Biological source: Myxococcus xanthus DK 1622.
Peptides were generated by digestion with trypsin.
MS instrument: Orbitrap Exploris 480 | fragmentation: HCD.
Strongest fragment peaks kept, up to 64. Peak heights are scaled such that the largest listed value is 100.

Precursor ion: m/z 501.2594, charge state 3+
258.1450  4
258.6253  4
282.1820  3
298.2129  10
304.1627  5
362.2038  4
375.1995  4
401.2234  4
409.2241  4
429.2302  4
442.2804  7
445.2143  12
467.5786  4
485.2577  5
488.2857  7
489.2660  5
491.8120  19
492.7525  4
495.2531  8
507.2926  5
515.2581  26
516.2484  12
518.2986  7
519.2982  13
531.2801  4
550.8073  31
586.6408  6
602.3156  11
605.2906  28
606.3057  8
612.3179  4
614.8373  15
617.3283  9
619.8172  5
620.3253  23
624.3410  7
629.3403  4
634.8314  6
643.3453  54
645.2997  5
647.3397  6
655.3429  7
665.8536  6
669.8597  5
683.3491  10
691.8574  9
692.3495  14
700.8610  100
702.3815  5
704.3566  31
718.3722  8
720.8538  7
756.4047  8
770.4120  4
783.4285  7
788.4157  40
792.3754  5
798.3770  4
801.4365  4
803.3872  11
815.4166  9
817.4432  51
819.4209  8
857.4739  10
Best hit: TN(+0.98)GQSRPIEETLR, secure, 99%
Modifications: deamidation on N2
Chemical formula: C61H104N20O24
Error: +2.1 ppm
Backbone bonds with an ion: 8 of 12
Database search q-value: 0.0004
Protein: DNA 3'-5' helicase (MXAN_1992, Q1DAU6)
Position in protein: 355-367
Protein's organism: Myxococcus xanthus
Measured neutral mass: 1500.756 Da
Ions assigned: 700.8610 [y12 2+], 643.3453 [y11 2+], 550.8073 [y9 2+], 614.8373 [y10 2+], 692.3495 [y12-NH3 2+], 857.4739 [y7], 691.8574 [y12-H2O 2+], 495.2531 [p-H2O 3+], 518.2986 [y4], 647.3397 [y5], 634.8314 [y11-NH3 2+], 507.2926 [y8 2+], 645.2997 [b6], 467.5786 [y12 3+]